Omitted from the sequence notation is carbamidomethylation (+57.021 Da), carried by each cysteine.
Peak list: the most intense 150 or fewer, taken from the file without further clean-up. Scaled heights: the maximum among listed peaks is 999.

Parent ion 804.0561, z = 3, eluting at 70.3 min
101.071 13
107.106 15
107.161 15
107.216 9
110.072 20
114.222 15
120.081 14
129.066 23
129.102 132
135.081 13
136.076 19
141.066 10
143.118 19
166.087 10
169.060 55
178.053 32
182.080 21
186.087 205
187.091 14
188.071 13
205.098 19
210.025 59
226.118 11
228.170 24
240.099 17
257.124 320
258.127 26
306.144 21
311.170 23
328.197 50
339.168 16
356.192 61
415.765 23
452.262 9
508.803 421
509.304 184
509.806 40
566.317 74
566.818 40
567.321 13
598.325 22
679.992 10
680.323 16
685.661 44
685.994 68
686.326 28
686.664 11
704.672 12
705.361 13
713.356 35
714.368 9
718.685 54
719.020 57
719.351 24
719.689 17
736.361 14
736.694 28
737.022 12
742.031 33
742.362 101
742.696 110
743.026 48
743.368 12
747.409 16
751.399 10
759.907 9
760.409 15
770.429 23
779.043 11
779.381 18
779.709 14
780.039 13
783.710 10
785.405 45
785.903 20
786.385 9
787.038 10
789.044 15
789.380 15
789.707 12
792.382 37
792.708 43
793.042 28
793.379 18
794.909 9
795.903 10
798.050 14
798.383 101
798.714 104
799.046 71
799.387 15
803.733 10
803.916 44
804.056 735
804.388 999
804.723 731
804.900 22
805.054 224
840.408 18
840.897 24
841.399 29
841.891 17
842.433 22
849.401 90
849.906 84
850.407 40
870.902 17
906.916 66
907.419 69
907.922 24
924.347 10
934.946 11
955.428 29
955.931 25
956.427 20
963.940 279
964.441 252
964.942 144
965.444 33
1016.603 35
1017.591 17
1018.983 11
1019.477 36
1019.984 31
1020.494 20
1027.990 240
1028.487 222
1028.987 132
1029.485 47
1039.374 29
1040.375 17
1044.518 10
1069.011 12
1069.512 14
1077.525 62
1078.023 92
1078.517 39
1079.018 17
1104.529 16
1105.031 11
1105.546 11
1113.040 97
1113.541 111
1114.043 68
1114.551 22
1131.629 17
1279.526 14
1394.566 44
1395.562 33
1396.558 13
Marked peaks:
205.10,y1
306.14,y2
747.41,y6
452.26,y7++
1016.60,y8
508.80,y8++
1131.63,y9
566.32,y9++
705.36,y11++
849.40,y13++
906.92,y14++
963.94,y15++
1027.99,y16++
1077.53,y17++
718.69,y17+++
1113.04,y18++
742.36,y18+++
186.09,b2
257.12,b3
356.19,b4
598.33,b6
713.36,b7
1279.53,b11
1394.57,b12
840.41,y13-H2O++
840.90,y13-NH3++
955.43,y15-NH3++
1018.98,y16-H2O++
1019.48,y16-NH3++
1069.01,y17-NH3++
1104.53,y18-NH3++
169.06,b2-NH3
240.10,b3-NH3
339.17,b4-NH3
328.20,a4
798.05,prec-H2O+++
798.38,prec-NH3+++
804.06,prec+++
228.17,int. VK
101.07,imm(Q)
136.08,imm(Y)
187.09,b2 iso1
258.13,b3 iso1
509.30,y8++ iso1
509.81,y8++ iso2
566.82,y9++ iso1
567.32,y9++ iso2
719.02,y17+++ iso1
719.35,y17+++ iso2
719.69,y17+++ iso3
742.70,y18+++ iso1
743.03,y18+++ iso2
798.71,prec-NH3+++ iso1
799.05,prec-NH3+++ iso2
799.39,prec-NH3+++ iso3
804.39,prec+++ iso1
804.72,prec+++ iso2
805.05,prec+++ iso3
841.40,y13-NH3++ iso1
849.91,y13++ iso1
850.41,y13++ iso2
907.42,y14++ iso1
907.92,y14++ iso2
955.93,y15-NH3++ iso1
956.43,y15-NH3++ iso2
964.44,y15++ iso1
964.94,y15++ iso2
965.44,y15++ iso3
1019.98,y16-NH3++ iso1
1020.49,y16-NH3++ iso2
1028.49,y16++ iso1
1028.99,y16++ iso2
1029.49,y16++ iso3
1069.51,y17-NH3++ iso1
1078.02,y17++ iso1
1078.52,y17++ iso2
1079.02,y17++ iso3
1105.03,y18-NH3++ iso1
1113.54,y18++ iso1
1114.04,y18++ iso2
1114.55,y18++ iso3
1395.56,b12 iso1
1396.56,b12 iso2
First choice: GQAVKNDQCYDDIRVSRVTW, near certain
Modified residues: only the fixed ones; Elemental formula: C102H160N32O34S; Error: -1.3 ppm; Intensity explained: 85%; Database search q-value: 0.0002; Protein: Coronin-1C (CORO1C, Q9ULV4); Position in protein: 15-34; Observed mass: 2409.146 Da

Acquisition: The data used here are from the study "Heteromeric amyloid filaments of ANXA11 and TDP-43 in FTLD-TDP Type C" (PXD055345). This sample is of Homo sapiens origin. Sample conditions: material: prefrontal cortex, sarkosyl-insoluble filament extract; clinical group: FTLD-TDP type C; extract: sarkosyl-insoluble, chymotrypsin digest; fraction: 4. Proteins were subjected to digestion with chymotrypsin. Instrument: Q Exactive Plus, HCD.